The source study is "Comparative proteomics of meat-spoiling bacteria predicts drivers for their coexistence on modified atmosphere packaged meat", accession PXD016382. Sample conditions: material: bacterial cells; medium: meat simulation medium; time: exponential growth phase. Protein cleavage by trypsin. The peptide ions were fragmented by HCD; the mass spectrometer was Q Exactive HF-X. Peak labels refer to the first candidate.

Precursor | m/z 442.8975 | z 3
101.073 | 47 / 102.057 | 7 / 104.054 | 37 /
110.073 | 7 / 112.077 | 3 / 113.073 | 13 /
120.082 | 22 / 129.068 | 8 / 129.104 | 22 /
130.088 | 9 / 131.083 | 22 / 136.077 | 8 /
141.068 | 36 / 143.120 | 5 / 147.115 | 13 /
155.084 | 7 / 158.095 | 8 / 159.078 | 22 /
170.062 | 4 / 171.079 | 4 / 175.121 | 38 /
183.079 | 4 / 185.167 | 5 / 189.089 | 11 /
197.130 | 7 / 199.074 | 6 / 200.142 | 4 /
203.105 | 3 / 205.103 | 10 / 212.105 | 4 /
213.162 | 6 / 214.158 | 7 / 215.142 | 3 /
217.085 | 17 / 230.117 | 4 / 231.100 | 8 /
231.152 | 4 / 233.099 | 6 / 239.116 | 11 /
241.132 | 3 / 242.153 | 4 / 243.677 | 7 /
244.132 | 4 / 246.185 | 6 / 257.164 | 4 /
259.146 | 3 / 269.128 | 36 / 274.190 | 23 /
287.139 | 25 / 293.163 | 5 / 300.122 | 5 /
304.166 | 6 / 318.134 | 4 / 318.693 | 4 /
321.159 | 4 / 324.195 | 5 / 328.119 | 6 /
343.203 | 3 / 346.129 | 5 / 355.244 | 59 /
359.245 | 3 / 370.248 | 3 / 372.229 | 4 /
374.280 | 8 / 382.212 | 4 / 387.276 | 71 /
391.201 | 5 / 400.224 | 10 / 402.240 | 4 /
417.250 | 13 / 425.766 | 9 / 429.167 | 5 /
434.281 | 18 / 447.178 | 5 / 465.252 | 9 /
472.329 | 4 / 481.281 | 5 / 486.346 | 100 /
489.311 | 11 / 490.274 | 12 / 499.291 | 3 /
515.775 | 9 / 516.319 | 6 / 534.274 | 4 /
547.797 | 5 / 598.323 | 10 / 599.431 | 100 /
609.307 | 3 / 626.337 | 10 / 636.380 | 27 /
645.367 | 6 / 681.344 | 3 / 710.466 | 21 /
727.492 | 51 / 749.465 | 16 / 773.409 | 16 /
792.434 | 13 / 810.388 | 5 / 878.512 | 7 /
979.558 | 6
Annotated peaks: y1 147.115; y2 246.185; y3 374.280; y4 489.311; y5 636.380; y5^2+ 318.693; y6 749.465; y7 878.512; y8 979.558; y9^2+ 547.797; y10^2+ 598.323; b2 233.099; y1-H2O 129.104; y1-NH3 130.088; y8-H2O^2+ 481.281; a2 205.103; Imm-E 102.057; Imm-M 104.054; Imm-F 120.082
Ranked matches:
1. MTDTEIFDKVK, probability 0.99
Mods: none | Formula: C58H95N13O20S | Calculated mass: 1325.6537 Da | Precursor mass error: +12.8 ppm | Share of listed intensity explained: 18% | Observed mass: 1325.671 Da
Probable second peptide in the scan: GTQLVLVR/2 at m/z 443.29, with b2 159.078; y1 175.121; y2 274.190; b3 287.139; y3 387.276; b4 400.224; y4 486.346; b5 499.291; y5 599.431; y6 727.492